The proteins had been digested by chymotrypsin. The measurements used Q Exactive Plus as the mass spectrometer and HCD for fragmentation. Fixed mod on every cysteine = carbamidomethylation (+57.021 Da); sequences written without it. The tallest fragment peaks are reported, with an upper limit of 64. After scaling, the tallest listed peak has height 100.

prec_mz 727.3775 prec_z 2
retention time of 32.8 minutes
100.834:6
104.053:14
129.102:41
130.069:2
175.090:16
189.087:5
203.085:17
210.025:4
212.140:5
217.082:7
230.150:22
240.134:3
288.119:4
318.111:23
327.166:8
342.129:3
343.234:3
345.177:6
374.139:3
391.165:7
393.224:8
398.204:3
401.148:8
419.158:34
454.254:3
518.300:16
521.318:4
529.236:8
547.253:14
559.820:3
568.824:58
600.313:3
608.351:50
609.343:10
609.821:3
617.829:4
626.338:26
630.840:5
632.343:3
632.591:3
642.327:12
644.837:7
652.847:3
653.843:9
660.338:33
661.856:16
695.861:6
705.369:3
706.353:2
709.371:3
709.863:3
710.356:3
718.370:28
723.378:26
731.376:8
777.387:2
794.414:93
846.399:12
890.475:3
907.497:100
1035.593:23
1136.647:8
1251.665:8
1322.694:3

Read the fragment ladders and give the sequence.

Since the precursor at m/z 727.3775 has charge 2+, its neutral mass is 1452.740 Da.

From the C-terminus, the y series, with water plus one proton (19.018) as its origin:
y ion 393.224: +374.206 = a gap that this step does not resolve
y ion 521.318: +128.094 = K
y ion 608.351: +87.033 = S
y ion 723.378: +115.027 = D
y ion 794.414: +71.036 = A
y ion 907.497: +113.083 = L/I
y ion 1035.593: +128.096 = K
y ion 1136.647: +101.054 = T
y ion 1251.665: +115.018 = D
y ion 1322.694: +71.029 = A
From the last y ion to the intact peptide (MH+): 131.05 = M

Here is the b series, read from the N-terminus and starting from a proton (1.007):
b2 203.085: +202.078 = a mass that would fit A + M, or D + S, or T + T
b3 318.111: +115.026 = D
b4 419.158: +101.047 = T
b5 547.253: +128.095 = K
b6 660.338: +113.085 = L/I
b7 731.376: +71.038 = A
b8 846.399: +115.023 = D

These singly charged ions give only part of the sequence: MADTKLADSK<374.206>. Each L may be isoleucine.

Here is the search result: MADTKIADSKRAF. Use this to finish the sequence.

RAF weighs 374.207, for the gap of 374.206.
Its calculated mass is 1452.739 Da, and the precursor gives 1452.740.

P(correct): 99%
Explained peaks: 907.497 is y8 | 794.414 is y7 | 568.824 is y10^2 | 608.351 is y5 | 419.158 is b4 | 660.338 is b6 | 718.370 is parent-18^2 | 626.338 is y11^2 | 723.378 is y6 | 1035.593 is y9 | 318.111 is b3 | 230.150 is int. TK | 203.085 is b2 | 518.300 is y9^2 | 661.856 is y12^2 | 175.090 is a2 | 547.253 is b5 | 104.053 is Imm-M | 642.327 is b6-18 | 846.399 is b8 | 393.224 is y3 | 1251.665 is y11 | 1136.647 is y10 | 327.166 is int. DTK-18 | 401.148 is b4-18 | 731.376 is b7 | 217.082 is int. DT | 644.837 is b12^2 | 391.165 is a4 | 345.177 is int. DTK | 189.087 is int. DT-28 | 212.140 is int. TK-18 | 521.318 is y4 | 288.119 is int. ADT | 617.829 is y11-17^2 | 600.313 is b11-18^2 | 890.475 is y8-17 | 454.254 is y8^2 | 652.847 is y12-18^2 | 559.820 is y10-18^2 | 1322.694 is y12 | 343.234 is int. TKI | 632.343 is a6 | 705.369 is y6-18 | 706.353 is y6-17 | 777.387 is y7-17